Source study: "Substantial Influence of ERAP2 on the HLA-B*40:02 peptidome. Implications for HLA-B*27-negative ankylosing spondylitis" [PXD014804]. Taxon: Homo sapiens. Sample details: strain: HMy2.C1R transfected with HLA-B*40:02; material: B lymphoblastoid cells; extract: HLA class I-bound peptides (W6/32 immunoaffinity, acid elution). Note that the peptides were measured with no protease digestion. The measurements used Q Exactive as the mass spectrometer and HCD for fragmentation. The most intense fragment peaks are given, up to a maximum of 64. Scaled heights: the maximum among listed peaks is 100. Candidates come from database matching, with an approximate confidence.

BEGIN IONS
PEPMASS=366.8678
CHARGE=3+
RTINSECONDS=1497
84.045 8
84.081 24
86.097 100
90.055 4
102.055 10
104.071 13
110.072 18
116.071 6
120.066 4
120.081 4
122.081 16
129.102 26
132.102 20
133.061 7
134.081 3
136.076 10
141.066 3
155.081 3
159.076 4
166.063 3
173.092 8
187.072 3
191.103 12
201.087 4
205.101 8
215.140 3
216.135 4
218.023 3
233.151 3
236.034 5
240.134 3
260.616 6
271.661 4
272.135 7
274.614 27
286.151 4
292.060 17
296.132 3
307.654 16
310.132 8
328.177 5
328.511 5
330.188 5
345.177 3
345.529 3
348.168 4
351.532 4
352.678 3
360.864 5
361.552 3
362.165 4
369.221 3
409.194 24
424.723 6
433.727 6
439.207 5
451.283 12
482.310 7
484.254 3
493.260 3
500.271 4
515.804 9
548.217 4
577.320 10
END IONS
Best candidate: RDHISKETL
P(correct): 0.99
Also possible: -
Modified residues: none; Elemental formula: C46H79N15O16; Theoretical neutral mass: 1097.5829 Da; Mass error: -1.2 ppm; Explained intensity: 45%; Backbone bonds with an ion: 5 of 8; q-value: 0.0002; Protein match: Oxidoreductase NAD-binding domain-containing protein 1 (OXNAD1, Q96HP4); Position in protein: 271-279; Observed mass: 1097.582 Da
Labelled peaks: 132.102: y1, 233.151: y2, 577.320: y5, 272.135: b2, 409.194: b3, 205.101: b3^2, 433.727: b7^2, 484.254: b8^2, 215.140: y2-18, 424.723: b7-18^2, 360.864: parent-18^3, 345.177: internal SKE, 84.045: E-18 immonium, 84.081: K-17 immonium, 86.097: L/I immonium, 102.055: E immonium, 110.072: H immonium